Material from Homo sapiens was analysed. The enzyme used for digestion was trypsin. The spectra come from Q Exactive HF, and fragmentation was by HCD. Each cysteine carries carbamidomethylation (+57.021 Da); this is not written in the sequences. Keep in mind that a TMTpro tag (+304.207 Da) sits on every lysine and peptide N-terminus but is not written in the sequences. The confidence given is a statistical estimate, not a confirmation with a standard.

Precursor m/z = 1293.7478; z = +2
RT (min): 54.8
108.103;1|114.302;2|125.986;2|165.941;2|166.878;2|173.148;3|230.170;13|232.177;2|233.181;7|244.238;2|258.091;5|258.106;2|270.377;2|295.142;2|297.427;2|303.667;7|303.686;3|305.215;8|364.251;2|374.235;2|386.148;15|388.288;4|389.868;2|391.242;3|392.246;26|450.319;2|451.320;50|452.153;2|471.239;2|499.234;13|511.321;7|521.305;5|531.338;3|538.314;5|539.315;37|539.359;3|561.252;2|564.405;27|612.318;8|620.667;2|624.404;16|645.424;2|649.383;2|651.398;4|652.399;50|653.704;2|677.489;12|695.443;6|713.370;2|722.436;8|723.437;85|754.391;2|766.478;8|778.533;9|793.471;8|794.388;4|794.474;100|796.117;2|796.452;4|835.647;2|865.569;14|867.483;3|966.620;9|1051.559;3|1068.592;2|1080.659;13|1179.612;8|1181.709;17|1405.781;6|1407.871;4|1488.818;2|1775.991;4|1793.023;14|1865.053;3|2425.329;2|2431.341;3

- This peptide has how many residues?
  It has 18 residues.

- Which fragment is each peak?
  258.09 (PC internal), 305.22 (whole tag), 364.25 (a1), 386.15 (PCQ internal), 392.25 (b1), 451.32 (y1), 499.23 (PCQI internal), 511.32 (a2), 521.31 (b2-H2O), 539.32 (b2), 564.41 (y2), 612.32 (PCQII internal), 624.40 (a3), 652.40 (b3), 677.49 (y3), 695.44 (a4), 713.37 (PCQIIT internal), 723.44 (b4), 766.48 (a5), 778.53 (y4), 794.47 (b5), 865.57 (y5), 966.62 (y6), 1051.56 (b7), 1080.66 (y7), 1179.61 (b8), 1181.71 (y8), 1405.78 (b10), 1407.87 (y10), 1488.82 (b11-H2O), 1775.99 (y13-NH3), 1793.02 (y13)

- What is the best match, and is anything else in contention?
  #1 SFIAAPCQIITNTSTLLK (prob. 0.99)

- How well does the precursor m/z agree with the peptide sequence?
  The calculated m/z equals 1293.7447; accordingly, the error equals +2.4 ppm.

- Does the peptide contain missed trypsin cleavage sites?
  No.

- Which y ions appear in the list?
  y1, y2, y3, y4, y5, y6, y7, y8, y10 and y13.